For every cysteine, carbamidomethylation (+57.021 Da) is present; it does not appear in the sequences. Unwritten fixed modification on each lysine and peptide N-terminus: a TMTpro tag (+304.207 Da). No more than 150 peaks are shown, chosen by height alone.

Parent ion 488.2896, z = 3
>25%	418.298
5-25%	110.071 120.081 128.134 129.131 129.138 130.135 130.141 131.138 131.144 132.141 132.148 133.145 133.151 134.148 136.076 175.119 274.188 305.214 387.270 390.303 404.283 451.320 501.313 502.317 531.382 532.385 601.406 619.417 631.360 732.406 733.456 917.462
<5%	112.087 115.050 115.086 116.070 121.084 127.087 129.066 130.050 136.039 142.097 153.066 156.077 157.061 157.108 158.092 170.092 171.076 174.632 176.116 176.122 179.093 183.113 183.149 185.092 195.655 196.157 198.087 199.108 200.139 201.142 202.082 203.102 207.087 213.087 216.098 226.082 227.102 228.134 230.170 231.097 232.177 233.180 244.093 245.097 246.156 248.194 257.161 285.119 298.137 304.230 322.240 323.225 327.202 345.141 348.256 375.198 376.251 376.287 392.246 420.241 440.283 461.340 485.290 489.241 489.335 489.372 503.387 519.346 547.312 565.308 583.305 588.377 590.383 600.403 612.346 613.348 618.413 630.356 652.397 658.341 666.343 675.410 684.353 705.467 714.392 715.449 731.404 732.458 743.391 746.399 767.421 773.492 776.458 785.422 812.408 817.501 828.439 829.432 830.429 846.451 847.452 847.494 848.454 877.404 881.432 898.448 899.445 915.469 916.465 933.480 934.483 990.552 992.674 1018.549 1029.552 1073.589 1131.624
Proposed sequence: IISNTENLVR - 99%
Mods: only the fixed ones; Molecular formula: C57[13C]7H112N16[15N]2O20; Bonds covered: 9 of 9; Measured neutral mass: 1461.847 Da; Order not shown by the fragments: none
Marked peaks: imm. R-17 (112.087) | reporter (128.134) | reporter (129.131) | reporter (129.138) | reporter (130.135) | reporter (130.141) | reporter (131.138) | reporter (131.144) | reporter (132.141) | reporter (132.148) | reporter (133.145) | reporter (133.151) | reporter (134.148) | y(1)-18 (157.108) | y(1)-17 (158.092) | y(1) (175.119) | y(1) isotope (176.122) | y(2)-17 (257.161) | y(2) (274.188) | intact tag (305.214) | NLV internal (327.202) | NTE internal (345.141) | y(3) (387.270) | a(1) (390.303) | b(1) (418.298) | y(4) (501.313) | a(2) (503.387) | b(2) (531.382) | b(3)-18 (600.403) | y(5)-18 (612.346) | b(3) (618.413) | y(5) (630.356) | y(6) (731.404) | b(4) (732.458)

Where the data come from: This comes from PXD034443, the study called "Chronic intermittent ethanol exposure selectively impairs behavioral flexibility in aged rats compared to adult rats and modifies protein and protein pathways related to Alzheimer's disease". The sample analysed here came from Rattus norvegicus. Cleaved with trypsin. MS instrument: Q Exactive HF.